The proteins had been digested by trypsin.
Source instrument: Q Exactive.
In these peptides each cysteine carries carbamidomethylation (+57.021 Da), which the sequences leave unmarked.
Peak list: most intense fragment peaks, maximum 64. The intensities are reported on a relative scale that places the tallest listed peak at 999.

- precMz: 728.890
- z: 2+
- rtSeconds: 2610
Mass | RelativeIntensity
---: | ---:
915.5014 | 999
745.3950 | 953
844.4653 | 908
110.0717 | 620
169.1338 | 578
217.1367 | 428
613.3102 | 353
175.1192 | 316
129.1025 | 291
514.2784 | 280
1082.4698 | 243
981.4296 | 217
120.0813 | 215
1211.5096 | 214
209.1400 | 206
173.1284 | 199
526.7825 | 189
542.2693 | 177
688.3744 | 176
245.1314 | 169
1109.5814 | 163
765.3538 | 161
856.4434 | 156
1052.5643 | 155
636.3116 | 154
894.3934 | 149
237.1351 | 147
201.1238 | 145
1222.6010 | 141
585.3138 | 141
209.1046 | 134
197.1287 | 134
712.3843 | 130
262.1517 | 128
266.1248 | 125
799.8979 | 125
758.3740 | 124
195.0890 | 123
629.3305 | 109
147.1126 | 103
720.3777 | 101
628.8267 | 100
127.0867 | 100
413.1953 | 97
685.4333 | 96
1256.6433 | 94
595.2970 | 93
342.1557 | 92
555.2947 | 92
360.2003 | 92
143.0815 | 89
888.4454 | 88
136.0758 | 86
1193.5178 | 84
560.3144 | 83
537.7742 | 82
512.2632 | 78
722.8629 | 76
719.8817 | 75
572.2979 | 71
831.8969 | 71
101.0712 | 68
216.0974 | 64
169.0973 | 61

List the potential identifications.
SLFGHAVGGAAGAVSR
Reliability: 0.99

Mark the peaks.
175.1192  y1 +R
262.1517  y2 +S
560.3144  y6
688.3744  y8 +GA
745.3950  y9 +G
844.4653  y10 +V
915.5014  y11 +A
1052.5643  y12 +H
526.7825  y12++
1109.5814  y13 +G
555.2947  y13++
1256.6433  y14 +F
628.8267  y14++
201.1238  b2 +SL
542.2693  b5 +FGH
613.3102  b6 +A
712.3843  b7 +V
595.2970  b6-H2O
173.1284  a2
514.2784  a5
585.3138  a6
719.8817  p-H2O++
720.3777  p-NH3++
143.0815  int. AA
195.0890  int. GH
209.1046  int. HA
266.1248  int. GHA
342.1557  int. FGH
413.1953  int. FGHA
110.0717  imm. H
120.0813  imm. F
629.3305  y14++ M+1